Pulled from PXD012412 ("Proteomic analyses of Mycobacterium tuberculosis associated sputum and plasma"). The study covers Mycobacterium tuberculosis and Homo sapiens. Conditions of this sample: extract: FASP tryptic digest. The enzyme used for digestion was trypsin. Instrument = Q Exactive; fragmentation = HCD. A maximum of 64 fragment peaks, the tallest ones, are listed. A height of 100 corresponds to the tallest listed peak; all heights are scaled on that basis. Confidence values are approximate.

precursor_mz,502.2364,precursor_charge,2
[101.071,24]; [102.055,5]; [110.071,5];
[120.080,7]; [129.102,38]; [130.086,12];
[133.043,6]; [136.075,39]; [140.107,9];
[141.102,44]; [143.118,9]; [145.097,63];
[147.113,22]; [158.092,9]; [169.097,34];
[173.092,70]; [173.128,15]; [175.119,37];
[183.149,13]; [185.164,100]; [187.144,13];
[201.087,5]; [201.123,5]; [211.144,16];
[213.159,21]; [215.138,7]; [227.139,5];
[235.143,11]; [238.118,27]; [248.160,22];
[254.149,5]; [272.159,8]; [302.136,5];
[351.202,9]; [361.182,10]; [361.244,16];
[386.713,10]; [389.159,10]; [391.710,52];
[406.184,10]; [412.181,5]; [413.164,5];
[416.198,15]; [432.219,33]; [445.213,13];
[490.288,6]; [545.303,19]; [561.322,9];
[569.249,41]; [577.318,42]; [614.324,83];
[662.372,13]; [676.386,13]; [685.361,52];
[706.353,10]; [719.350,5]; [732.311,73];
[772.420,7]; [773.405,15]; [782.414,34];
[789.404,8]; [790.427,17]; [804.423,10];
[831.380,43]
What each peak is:
mz,ion
175.119,y1 +R
406.184,y3 +C[Carbamidomethyl]A
569.249,y4 +Y
732.311,y5 +Y
831.380,y6 +V
173.092,b2 +TA
272.159,b3 +V
158.092,y1-NH3
389.159,y3-NH3
254.149,b3-H2O
145.097,a2
133.043,imm(C(cam))
136.075,imm(Y)
Ranking:
* TAVYYC[Carbamidomethyl]AR, probability 99%
Calculated monoisotopic mass: 1002.4593 Da | Cleavages seen: 5 of 7 | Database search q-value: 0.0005 | Peptide ends: one end was not made by the enzyme | Stretches of unproven order: T1-A2, C6-A7